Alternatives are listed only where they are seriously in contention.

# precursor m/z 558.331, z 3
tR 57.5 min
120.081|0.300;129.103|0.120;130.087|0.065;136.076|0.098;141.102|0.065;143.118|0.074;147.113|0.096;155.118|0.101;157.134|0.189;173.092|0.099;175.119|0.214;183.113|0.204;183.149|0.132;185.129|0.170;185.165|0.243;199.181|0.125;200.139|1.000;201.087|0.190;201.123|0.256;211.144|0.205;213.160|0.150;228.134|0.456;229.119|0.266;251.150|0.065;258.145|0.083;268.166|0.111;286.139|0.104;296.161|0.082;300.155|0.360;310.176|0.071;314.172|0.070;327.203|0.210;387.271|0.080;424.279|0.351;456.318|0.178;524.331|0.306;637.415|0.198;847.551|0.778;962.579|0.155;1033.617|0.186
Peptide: NLVEALADPLIHLVR [99%]
Bond coverage: 9 of 14 | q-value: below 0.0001 | Residues the ladder does not order: N1-L2, E4-L6, P9-L10, L13-V14
Peak assignments: {"a_2": 200.14, "y_7": 847.55, "b_2": 228.13, "VEA internal": 300.16, "y_7^2": 424.28, "y_4": 524.33, "VE internal": 229.12, "VE-28 internal": 201.12, "LV-28 internal": 185.17, "y_1": 175.12, "b_3": 327.20, "PL internal": 211.14, "y_5": 637.42, "EA internal": 201.09, "AL-28 internal": 157.13, "y_9": 1033.62, "AL internal": 185.13, "y_8": 962.58, "LV internal": 213.16, "PL-28 internal": 183.15, "EA-28 internal": 173.09, "EAL-18 internal": 296.16, "y_3": 387.27, "b_3-17": 310.18, "EAL internal": 314.17, "IH internal": 251.15}

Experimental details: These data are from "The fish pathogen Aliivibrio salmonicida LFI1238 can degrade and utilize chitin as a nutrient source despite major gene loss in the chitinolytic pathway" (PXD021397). The sample derives from Aliivibrio salmonicida LFI1238. Experimental condition: strain: LFI1238; medium: minimal medium with 1% beta-chitin as sole carbon source; time: mid-exponential phase. Digested with trypsin. Fragmentation by HCD; spectra measured on Q Exactive.